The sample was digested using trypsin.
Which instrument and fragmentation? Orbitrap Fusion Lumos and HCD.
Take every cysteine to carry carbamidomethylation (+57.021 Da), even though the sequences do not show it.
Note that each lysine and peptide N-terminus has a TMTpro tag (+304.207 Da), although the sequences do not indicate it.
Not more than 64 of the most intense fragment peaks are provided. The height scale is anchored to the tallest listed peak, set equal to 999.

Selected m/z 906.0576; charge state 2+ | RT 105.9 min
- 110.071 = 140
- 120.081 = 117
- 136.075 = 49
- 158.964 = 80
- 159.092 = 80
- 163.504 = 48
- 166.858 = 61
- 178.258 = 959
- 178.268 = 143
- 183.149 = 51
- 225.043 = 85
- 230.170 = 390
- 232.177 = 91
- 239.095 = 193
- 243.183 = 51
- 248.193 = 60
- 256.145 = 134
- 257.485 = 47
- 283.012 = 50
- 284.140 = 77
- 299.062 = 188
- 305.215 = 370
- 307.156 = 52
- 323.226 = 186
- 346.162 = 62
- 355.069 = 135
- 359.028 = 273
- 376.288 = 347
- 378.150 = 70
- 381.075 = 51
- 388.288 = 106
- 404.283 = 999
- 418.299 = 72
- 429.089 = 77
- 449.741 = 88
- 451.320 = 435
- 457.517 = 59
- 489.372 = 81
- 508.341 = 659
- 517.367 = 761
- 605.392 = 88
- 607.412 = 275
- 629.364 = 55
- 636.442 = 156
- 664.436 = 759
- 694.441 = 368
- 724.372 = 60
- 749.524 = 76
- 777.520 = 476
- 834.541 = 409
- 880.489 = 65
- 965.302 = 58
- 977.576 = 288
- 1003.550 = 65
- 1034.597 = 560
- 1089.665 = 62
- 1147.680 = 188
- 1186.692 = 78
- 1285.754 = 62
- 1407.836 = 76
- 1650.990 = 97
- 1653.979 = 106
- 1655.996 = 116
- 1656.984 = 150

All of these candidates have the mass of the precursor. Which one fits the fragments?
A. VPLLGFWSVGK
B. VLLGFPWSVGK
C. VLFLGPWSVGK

It's C: VLFLGPWSVGK. Compare the matched b and y ions: 6 for A, 9 for B and 13 for C.

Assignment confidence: 99%
Peak labels:
120.08 → F immonium
159.09 → W immonium
256.15 → internal-PW-CO
284.14 → internal-PW
305.22 → tag ion
376.29 → a1
404.28 → b1
451.32 → y1
489.37 → a2
508.34 → y2
517.37 → b2
607.41 → y3
636.44 → a3
664.44 → b3
694.44 → y4
749.52 → a4
777.52 → b4
834.54 → b5
977.58 → y6
1034.60 → y7
1147.68 → y8
1186.69 → b8-H2O
1285.75 → b9-H2O
1407.84 → y10